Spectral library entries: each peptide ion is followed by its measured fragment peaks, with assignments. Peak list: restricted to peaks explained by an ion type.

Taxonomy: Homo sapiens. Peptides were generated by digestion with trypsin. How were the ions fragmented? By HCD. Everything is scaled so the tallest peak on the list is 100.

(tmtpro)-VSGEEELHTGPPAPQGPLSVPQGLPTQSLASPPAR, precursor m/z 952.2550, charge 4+
110.071	13	imm H
155.081	14	internal GP
226.118	40	internal PQ
283.139	74	internal PQG
396.223	33	internal QGPL
404.283	15	b1
423.235	13	y4-NH3
440.261	42	y4
527.292	19	y5
593.308	16	b8²⁺
598.326	24	y6
643.831	17	b9²⁺
672.346	22	b10²⁺
720.865	27	b11²⁺
798.446	18	y8
804.910	100	b13²⁺
917.468	38	b15²⁺
926.508	14	y9
935.465	24	b6
937.475	15	b16-NH3²⁺
945.977	34	b16²⁺
946.478	46	b16²⁺ 13C
1048.542	29	b7
1085.558	16	b19-H2O²⁺
1086.059	31	b19-NH3²⁺
1124.602	95	y11
1135.592	17	b20-NH3²⁺
1185.608	16	b8
1294.713	13	y13
1295.712	15	y13 13C
1519.817	80	y15
1520.818	96	y15 13C
Confidence in the match: 99%

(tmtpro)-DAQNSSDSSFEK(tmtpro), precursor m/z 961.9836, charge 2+
305.215	39	whole tag
420.242	100	b1
451.322	76	y1
491.279	40	b2
580.363	45	y2
591.342	18	a3
619.338	54	b3
705.388	15	a4
727.434	23	y3
733.380	46	b4
792.416	13	a5
814.462	30	y4
820.410	30	b5
901.495	78	y5
907.445	18	b6
953.473	18	parent-NH3²⁺
1016.523	13	y6
1022.470	72	b7
1103.555	21	y7
1109.504	25	b8
1178.525	12	b9-H2O
1190.587	22	y8
1196.529	20	b9
1304.632	16	y9
1343.603	22	b10
1472.646	27	b11
1503.734	22	y11
Confidence in the match: 99%

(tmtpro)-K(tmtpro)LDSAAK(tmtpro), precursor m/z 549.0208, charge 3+
305.214	50	whole tag
369.263	20	b1²⁺
451.321	49	y1
483.318	76	b3²⁺
522.358	25	y2
593.394	22	y3
680.427	100	y4
795.453	39	y5
908.535	33	y6
Confidence in the match: 99%

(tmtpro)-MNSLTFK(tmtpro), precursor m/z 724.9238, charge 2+
305.215	67	whole tag
408.262	36	a1
436.257	71	b1
451.321	89	y1
550.299	54	b2
598.390	73	y2
609.337	26	a3
637.329	80	b3
699.437	100	y3
722.420	46	a4
732.403	18	b4-H2O
750.415	95	b4
812.520	31	y4
833.453	26	b5-H2O
851.462	77	b5
899.551	27	y5
980.523	19	b6-H2O
998.530	29	b6
1013.599	44	y6
Confidence in the match: 99%

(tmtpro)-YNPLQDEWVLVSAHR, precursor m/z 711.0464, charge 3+
110.071	14	imm H
136.075	9	imm Y
159.091	35	imm W
175.119	16	y1
244.093	5	internal QD
295.151	4	y2-NH3
305.215	4	whole tag
312.178	3	y2
373.135	4	internal QDE
383.215	3	y3
453.219	3	y4-NH3
454.229	4	internal PLQD
468.279	14	b1
470.247	14	y4
554.327	5	a2
569.315	18	y5
582.321	100	b2
665.372	3	y6-NH3
679.373	4	b3
682.398	33	y6
764.463	7	a4
781.466	23	y7
792.458	20	b4
920.517	6	b5
967.545	14	y8
1035.542	7	b6
1096.588	6	y9
1164.585	14	b7
1211.613	10	y10
1322.654	5	y11-NH3
1339.674	8	y11
Confidence in the match: 99%